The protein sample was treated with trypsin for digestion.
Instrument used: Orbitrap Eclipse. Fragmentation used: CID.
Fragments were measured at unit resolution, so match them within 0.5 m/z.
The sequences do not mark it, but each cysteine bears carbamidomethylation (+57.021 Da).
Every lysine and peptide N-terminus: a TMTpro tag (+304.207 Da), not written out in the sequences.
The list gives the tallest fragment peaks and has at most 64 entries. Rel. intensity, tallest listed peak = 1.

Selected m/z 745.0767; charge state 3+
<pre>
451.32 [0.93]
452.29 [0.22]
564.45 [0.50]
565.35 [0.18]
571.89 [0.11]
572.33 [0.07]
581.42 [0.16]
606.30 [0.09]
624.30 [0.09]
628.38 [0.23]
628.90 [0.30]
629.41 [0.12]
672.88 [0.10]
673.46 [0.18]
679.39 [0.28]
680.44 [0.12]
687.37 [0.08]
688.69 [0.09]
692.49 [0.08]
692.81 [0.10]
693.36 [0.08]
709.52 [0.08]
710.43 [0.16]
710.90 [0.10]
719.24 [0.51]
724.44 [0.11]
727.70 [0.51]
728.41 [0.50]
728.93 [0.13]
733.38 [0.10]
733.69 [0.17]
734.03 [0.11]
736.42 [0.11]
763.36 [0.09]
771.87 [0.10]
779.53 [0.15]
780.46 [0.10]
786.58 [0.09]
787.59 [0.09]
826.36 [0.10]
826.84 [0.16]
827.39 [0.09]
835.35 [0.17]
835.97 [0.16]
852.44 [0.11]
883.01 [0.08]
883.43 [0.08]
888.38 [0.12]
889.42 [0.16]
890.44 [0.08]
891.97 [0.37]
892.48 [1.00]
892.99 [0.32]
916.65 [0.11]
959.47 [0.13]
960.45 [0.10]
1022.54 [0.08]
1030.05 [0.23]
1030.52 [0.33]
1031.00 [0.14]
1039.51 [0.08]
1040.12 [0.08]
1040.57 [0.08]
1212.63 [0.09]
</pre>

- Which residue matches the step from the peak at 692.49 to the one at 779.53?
  The observed gap, 87.04, agrees with the residue mass of serine (S), 87.03.

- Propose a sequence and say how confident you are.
    FLNPTGNYNESQIK 99%

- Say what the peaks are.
  y1 (451.32) | y2 (564.45) | b8++ (606.30) | b3 (679.39) | b3 13C (680.44) | y3 (692.49) | b10++ (727.70) | b11++ (771.87) | y4 (779.53) | b12++ or y12++ (835.35) | y6 (1022.54) | b7-H2O (1030.52)

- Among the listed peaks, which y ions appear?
  y1, y2, y3, y4 and y6.

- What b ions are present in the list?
  b3, b8, b10 and b11.

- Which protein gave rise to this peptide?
  Oligopeptide ABC transporter, periplasmic oligopeptide-binding protein OppA (KY5_5630, A0A291QGG7), residues 496 to 509.

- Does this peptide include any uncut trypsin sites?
  Count: 0.